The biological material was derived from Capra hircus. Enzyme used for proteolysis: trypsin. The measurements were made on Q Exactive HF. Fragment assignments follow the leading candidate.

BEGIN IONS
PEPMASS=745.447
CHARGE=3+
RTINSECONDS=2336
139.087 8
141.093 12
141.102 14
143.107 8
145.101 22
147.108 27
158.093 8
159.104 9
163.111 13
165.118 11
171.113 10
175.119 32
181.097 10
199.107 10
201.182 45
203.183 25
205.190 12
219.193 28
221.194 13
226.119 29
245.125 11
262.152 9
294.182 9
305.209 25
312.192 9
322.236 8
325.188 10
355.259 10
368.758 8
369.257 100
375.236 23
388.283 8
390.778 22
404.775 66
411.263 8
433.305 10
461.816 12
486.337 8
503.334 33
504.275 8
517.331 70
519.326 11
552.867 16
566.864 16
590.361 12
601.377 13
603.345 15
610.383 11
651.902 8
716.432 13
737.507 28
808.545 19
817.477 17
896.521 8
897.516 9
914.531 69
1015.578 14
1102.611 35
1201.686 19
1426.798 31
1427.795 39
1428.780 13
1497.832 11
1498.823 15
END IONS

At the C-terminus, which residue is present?
R = arginine.

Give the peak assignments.
y1 +R at 175.119, y2 +S at 262.152, y3 +I at 375.236, y4 +E at 504.275, y5 +V at 603.345, y6 +L at 716.432, y7 +T at 817.477, y8 +P at 914.531, y9 +T at 1015.578, y10 +S at 1102.611, y11 +V at 1201.686, y13 +PQ at 1426.798, y14 +A at 1497.832, b1 +[iTRAQ8plex]-K[iTRAQ8plex] at 737.507, b1++ at 369.257, b2 +A at 808.545, b2++ at 404.775, b4++ +PQ at 517.331, b5++ +V at 566.864, b6++ +S at 610.383, y1-NH3 at 158.093, y2-NH3 at 245.125, y8-H2O at 896.521, y8-NH3 at 897.516, b6-H2O++ at 601.377, b7-H2O++ at 651.902, TP-CO internal at 171.113, TP-H2O internal at 181.097, TP internal at 199.107, PQ internal at 226.119, PTL-H2O internal at 294.182, PTL internal at 312.192, PQV internal at 325.188, PTLV internal at 411.263, y13 13C at 1427.795, y14 13C at 1498.823

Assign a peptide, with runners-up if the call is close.
[iTRAQ8plex]-K[iTRAQ8plex]APQVSTPTLVEISR
Reliability: 99%
Next best: nothing close

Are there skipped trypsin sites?
1: after K1.

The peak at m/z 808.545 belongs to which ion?
You are looking at b2 at m/z 808.545, which corresponds to the first 2 residues (KA), charge 1+.

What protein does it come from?
Albumin (Fragments) (ALB, P85295), residues 56 to 70 (shared; other genes: 2).

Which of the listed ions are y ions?
y1, y2, y3, y4, y5, y6, y7, y8, y9, y10, y11, y13 and y14.